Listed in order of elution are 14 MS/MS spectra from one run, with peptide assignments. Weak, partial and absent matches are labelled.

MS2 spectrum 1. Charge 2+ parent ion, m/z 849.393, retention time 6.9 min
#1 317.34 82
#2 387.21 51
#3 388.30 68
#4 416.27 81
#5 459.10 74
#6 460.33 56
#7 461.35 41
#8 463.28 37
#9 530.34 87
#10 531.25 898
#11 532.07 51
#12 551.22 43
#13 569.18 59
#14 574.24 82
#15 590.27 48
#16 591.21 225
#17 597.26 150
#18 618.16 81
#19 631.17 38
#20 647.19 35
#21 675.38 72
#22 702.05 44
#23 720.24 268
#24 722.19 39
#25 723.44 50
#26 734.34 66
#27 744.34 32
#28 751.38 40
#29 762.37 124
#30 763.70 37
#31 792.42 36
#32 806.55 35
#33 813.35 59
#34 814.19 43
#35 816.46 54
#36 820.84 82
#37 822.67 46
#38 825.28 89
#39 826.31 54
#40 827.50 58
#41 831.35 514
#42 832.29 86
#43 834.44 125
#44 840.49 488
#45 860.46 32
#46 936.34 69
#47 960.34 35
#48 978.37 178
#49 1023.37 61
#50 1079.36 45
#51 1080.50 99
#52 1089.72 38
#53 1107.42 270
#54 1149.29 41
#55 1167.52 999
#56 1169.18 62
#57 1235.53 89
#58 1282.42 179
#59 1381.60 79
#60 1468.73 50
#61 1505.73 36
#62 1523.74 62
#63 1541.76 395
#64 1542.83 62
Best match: no peptide assigned

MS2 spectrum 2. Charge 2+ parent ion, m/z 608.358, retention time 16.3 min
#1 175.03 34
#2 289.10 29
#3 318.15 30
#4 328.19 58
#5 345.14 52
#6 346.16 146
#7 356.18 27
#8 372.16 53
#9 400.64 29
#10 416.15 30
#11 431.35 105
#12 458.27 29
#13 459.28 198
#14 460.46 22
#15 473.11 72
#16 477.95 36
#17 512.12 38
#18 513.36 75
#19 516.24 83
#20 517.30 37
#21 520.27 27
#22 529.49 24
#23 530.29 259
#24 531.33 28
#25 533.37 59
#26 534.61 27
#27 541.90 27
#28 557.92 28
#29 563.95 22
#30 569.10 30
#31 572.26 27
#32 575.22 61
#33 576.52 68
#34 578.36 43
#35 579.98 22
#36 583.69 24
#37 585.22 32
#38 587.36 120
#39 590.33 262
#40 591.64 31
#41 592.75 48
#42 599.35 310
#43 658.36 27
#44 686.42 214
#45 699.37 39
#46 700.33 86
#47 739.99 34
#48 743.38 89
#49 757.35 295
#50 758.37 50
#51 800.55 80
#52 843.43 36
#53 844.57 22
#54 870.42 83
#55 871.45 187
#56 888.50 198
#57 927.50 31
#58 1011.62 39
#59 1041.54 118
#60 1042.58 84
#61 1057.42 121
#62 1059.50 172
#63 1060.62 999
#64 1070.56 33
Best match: (+229.16)-AATLGGGGGGLR, 25% or something else, 75%
Labelled peaks: y1 = 175.03 | y3-NH3 = 328.19 | y3 = 345.14 | b2 = 372.16 | y11(2+) = 458.27 | y5 = 459.28 | y5 M+1 = 460.46 | b3 = 473.11 | y6 = 516.24 | y6 M+1 = 517.30 | precursor-H2O(2+) = 599.35 | b6 = 700.33 | y9 = 743.38 | b7 = 757.35 | b7 M+1 = 758.37 | a9 = 843.43 | b9 = 871.45 | b11 = 1041.54 | b11 M+1 = 1042.58

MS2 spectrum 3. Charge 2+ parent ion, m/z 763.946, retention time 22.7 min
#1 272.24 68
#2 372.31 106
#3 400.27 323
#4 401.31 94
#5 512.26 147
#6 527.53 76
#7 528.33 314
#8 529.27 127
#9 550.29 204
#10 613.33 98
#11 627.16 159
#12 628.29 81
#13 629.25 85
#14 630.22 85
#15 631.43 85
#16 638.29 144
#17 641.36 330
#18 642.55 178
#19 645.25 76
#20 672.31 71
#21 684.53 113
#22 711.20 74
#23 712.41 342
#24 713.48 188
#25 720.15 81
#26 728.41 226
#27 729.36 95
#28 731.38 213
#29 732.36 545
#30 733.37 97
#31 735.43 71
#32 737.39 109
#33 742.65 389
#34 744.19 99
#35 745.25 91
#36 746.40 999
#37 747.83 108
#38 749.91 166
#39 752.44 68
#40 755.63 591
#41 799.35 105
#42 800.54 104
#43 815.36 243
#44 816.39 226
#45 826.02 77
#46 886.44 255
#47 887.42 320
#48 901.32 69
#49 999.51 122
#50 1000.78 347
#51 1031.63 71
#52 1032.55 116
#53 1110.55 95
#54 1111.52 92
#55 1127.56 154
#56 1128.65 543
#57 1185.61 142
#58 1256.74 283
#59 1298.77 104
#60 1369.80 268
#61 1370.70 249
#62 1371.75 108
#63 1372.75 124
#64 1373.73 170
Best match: not identified

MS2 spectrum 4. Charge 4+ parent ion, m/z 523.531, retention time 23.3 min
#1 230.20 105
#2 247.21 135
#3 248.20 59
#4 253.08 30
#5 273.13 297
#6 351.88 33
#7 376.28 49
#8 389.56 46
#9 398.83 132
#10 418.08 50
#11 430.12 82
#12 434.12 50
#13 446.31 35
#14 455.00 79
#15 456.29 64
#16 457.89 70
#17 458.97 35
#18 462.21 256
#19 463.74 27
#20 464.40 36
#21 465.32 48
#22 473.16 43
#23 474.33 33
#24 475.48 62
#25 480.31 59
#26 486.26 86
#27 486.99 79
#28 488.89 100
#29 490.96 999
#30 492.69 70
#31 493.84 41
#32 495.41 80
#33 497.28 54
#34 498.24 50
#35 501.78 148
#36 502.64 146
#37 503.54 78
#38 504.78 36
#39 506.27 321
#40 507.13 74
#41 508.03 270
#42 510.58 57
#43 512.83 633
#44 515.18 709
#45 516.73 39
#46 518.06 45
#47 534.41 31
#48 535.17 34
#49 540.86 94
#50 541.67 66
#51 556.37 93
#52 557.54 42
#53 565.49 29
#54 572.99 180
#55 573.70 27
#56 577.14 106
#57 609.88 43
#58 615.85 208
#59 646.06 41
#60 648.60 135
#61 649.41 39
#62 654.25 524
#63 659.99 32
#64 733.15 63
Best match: no confident match

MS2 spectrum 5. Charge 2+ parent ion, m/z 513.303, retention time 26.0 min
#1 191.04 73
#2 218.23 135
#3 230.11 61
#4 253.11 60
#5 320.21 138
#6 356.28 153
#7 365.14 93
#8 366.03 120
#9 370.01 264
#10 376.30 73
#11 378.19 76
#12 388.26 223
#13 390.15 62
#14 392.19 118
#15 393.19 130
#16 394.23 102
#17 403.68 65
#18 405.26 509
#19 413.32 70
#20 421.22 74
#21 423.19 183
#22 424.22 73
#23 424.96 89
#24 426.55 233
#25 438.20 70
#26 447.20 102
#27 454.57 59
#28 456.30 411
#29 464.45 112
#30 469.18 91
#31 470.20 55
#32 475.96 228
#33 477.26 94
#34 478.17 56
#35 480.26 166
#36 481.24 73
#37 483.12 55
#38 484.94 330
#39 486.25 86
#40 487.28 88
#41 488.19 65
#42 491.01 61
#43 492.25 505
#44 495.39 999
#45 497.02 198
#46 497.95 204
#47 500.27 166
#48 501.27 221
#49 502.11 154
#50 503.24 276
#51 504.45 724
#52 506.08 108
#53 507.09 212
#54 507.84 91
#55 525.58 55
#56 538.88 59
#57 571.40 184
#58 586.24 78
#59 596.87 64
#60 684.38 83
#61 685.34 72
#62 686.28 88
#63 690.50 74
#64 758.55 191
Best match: no confident match

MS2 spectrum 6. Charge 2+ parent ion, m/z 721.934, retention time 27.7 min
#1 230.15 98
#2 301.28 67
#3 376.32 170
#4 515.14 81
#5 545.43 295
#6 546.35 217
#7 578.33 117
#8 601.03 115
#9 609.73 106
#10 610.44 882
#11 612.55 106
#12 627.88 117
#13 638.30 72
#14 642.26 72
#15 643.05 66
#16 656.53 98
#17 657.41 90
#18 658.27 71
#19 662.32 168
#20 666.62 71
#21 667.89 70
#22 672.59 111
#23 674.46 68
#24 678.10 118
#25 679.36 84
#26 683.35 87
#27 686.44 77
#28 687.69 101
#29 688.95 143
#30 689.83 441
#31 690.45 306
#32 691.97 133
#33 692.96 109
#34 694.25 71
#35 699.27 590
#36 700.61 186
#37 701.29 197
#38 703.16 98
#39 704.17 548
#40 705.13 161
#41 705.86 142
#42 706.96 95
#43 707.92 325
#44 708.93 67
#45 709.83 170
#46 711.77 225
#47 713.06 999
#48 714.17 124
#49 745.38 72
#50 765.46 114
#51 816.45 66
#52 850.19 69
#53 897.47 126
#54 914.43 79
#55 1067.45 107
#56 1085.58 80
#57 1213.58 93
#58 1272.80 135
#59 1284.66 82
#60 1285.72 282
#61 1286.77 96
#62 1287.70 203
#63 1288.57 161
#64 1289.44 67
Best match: not identified

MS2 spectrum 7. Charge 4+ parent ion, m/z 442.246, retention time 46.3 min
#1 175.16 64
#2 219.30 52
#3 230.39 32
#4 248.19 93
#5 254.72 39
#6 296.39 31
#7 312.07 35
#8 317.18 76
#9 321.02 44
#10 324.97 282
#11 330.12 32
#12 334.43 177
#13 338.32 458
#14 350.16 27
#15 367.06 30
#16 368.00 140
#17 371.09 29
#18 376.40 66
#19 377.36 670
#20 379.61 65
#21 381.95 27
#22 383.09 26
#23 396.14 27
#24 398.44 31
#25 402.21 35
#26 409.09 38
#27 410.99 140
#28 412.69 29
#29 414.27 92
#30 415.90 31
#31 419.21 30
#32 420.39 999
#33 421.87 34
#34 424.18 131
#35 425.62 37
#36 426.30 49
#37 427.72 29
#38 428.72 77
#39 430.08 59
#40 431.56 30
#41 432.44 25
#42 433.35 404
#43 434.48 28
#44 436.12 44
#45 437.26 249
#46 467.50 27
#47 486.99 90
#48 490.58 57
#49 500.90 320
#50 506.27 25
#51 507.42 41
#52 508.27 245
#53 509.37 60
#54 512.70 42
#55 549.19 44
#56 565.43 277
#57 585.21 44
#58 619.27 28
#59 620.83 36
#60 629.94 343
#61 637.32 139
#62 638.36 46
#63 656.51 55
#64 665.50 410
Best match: none found

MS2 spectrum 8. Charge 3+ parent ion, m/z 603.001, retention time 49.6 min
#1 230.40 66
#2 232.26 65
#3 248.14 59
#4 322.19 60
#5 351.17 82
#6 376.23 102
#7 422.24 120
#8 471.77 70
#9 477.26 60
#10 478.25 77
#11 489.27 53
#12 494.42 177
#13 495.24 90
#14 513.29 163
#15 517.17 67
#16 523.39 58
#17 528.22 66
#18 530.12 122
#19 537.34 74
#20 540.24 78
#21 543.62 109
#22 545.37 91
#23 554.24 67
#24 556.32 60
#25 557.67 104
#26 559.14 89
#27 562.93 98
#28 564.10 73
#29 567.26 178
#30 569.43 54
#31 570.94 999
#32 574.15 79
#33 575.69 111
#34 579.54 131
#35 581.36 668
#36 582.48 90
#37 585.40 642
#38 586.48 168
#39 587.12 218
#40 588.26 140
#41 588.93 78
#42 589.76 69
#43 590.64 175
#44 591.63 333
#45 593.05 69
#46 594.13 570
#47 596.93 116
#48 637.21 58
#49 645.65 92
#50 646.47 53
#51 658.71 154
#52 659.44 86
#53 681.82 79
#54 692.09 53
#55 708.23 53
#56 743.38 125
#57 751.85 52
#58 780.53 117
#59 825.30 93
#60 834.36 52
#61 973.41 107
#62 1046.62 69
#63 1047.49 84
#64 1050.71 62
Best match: unidentified

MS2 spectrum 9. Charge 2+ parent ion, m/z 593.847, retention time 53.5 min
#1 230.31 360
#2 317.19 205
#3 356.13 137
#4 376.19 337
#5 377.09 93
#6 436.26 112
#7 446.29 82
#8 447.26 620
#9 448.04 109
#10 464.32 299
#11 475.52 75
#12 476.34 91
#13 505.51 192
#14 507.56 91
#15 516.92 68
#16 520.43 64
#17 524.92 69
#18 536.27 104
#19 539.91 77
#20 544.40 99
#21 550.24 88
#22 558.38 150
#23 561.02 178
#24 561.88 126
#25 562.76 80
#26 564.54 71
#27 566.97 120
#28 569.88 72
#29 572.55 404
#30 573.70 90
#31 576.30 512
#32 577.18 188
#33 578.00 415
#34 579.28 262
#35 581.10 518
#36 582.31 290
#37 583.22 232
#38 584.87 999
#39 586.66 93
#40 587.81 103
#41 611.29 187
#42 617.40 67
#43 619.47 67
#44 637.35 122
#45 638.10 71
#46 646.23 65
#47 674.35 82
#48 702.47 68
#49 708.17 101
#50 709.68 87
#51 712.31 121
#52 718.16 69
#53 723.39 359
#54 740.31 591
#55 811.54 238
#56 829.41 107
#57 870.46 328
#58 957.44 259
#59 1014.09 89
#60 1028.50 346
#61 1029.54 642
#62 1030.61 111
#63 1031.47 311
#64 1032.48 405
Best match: unknown

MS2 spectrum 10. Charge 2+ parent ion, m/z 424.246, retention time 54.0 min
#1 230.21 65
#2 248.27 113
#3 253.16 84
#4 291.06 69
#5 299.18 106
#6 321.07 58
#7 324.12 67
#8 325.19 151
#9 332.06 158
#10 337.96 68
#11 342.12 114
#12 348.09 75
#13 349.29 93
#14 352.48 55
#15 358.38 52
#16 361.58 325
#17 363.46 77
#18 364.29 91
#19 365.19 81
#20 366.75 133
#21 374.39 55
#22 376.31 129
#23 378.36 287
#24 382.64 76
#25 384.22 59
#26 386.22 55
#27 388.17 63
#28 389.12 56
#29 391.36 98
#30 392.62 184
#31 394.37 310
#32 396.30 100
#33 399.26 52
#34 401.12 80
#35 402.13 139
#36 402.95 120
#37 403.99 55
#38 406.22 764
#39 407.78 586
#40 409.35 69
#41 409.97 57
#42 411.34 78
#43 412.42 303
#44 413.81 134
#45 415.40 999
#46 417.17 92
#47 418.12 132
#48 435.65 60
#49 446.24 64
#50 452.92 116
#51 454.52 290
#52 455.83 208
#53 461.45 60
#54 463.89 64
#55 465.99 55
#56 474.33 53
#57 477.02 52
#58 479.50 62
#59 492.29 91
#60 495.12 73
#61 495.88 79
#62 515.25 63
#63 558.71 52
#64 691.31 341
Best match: none found

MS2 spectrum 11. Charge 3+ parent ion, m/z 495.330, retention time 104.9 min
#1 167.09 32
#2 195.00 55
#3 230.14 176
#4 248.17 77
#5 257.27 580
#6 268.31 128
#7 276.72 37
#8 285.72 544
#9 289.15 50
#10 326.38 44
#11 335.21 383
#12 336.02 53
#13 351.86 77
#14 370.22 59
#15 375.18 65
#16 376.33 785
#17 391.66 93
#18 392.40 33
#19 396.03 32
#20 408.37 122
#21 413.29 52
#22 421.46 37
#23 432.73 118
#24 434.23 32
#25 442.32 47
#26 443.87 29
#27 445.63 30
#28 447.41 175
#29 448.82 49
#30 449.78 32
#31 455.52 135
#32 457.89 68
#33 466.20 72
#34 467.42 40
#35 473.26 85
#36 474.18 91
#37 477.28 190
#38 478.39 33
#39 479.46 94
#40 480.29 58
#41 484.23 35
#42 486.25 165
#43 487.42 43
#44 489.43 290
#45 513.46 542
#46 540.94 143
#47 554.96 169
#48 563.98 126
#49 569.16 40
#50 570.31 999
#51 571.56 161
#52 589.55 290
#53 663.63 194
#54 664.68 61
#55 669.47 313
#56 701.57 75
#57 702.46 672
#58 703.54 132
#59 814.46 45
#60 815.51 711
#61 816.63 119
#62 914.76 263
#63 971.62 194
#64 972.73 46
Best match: (+229.16)-IVFLLVGHK(+229.16), 98%
Labelled peaks: y2(2+) = 257.27 | y3(2+) = 285.72 | y4(2+) = 335.21 | b4(2+) = 351.86 | y1 = 376.33 | y5(2+) = 391.66 | b5(2+) = 408.37 | b2 = 442.32 | b6(2+) = 457.89 | b7-H2O(2+) = 477.28 | b7(2+) = 486.25 | precursor-H2O(3+) = 489.43 | y2 = 513.46 | b8(2+) = 554.96 | y3 = 570.31 | y8(2+) = 571.56 | b3 = 589.55 | y4 = 669.47 | b4 = 702.46 | b4 M+1 = 703.54 | b5 = 815.51 | b5 M+1 = 816.63 | b6 = 914.76 | b7 = 971.62 | b7 M+1 = 972.73

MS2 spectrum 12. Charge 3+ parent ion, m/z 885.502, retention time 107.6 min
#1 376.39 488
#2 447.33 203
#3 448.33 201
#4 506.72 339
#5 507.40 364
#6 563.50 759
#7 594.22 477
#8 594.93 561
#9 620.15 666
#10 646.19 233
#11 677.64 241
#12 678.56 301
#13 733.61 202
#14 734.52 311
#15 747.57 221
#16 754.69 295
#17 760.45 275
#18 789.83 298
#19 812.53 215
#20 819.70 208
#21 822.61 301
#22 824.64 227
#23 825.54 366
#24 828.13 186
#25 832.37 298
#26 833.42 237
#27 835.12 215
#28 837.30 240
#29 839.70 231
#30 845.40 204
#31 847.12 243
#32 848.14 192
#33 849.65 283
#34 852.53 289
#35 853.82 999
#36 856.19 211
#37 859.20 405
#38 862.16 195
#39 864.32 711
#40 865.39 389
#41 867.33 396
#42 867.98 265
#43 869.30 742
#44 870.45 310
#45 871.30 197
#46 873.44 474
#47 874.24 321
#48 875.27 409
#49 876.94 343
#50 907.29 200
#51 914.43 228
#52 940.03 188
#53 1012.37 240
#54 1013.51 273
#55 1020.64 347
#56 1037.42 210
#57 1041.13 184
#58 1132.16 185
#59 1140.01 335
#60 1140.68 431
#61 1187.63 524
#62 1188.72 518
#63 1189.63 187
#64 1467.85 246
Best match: unassigned

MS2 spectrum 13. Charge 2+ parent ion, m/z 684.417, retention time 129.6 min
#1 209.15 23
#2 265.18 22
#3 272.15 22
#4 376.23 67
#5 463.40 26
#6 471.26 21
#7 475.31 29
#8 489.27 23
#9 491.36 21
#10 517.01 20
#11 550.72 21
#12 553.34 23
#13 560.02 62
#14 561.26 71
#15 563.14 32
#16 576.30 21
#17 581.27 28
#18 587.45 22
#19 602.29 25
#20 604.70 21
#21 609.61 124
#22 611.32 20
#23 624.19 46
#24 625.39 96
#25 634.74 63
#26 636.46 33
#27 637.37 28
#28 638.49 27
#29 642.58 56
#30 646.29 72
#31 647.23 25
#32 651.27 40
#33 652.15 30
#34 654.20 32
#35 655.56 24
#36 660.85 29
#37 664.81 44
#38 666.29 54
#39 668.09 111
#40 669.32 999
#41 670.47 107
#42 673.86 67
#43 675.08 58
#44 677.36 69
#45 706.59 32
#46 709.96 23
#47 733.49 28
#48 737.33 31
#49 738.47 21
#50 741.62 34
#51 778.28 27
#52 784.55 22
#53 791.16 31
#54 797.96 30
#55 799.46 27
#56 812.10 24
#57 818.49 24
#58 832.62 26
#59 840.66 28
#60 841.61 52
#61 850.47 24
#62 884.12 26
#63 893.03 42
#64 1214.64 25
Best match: unidentified

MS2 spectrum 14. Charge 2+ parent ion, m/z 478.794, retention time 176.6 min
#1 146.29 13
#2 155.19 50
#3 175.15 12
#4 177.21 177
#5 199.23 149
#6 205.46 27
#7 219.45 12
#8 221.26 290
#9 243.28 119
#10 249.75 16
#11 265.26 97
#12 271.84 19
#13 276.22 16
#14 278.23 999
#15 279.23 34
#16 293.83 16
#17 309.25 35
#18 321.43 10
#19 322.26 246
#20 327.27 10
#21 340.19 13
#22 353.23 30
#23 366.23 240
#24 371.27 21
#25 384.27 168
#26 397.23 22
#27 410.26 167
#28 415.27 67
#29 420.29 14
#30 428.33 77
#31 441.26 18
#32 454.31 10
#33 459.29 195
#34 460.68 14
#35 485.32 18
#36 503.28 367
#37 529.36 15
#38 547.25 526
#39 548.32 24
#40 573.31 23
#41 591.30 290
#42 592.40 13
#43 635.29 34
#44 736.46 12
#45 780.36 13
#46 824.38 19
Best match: no confident match

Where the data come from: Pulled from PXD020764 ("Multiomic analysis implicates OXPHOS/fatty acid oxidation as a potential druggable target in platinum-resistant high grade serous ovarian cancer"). This one is from Homo sapiens. Sample details: material: cells; health: high grade serous ovarian cancer; extract: acetyl-lysine peptide enrichment (acetylome); multiplexed conditions: cell line pairs (platinum-sensitive and resistant), carboplatin 8 h, 24 h or vehicle, plus bridge channel. Enzymatic digestion was performed using trypsin. Fragmentation: CID; instrument: Orbitrap Fusion. The fragment scans are low resolution (about ±0.5 m/z).